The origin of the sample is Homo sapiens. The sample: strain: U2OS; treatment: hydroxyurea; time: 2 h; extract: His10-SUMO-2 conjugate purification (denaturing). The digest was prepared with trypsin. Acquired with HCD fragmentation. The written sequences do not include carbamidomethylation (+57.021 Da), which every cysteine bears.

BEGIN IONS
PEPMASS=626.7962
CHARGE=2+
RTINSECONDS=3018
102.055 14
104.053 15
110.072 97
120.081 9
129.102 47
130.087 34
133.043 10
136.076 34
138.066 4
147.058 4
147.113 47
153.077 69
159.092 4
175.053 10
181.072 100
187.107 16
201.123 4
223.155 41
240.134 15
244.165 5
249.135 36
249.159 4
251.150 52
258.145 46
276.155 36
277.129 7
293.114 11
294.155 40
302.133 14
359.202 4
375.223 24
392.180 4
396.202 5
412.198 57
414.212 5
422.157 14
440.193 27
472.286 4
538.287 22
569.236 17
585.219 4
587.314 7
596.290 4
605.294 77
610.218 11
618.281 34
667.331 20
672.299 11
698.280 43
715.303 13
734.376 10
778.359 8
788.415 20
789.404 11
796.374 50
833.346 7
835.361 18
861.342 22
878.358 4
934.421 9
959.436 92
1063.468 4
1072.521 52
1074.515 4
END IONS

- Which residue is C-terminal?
  K = lysine.

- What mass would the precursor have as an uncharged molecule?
  Taking the proton mass 1.00728 off the m/z and then multiplying by 2 gives 1251.578 Da.

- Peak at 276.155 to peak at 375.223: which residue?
  Gap: 99.068 | Match: valine (V) | Residue mass: 99.068

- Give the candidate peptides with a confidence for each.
  (carb)-HLYEEYVEK, 99%

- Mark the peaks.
  E immonium 102.055, H immonium 110.072, y1-H2O 129.102, y1-NH3 130.087, Y immonium 136.076, y1 147.113, a1 153.077, b1 181.072, y2-H2O 258.145, y2 276.155, int YE 293.114, b2 294.155, y3 375.223, int EYV 392.180, int YEE 422.157, y4 538.287, int YEEY 585.219, prec-NH3 2+ 618.281, y5 667.331, b5 715.303, y6-H2O 778.359, y6 796.374, b6 878.358, y7 959.436, y8 1072.521

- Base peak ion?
  m/z 181.072, ion b1, the first residue (H), charge 1+.

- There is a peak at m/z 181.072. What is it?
  The m/z 181.072 peak is b1, meaning the first residue (H), charge 1+.

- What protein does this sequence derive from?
  Bromodomain-containing protein 7 (BRD7, Q9NPI1), residues 13 to 21.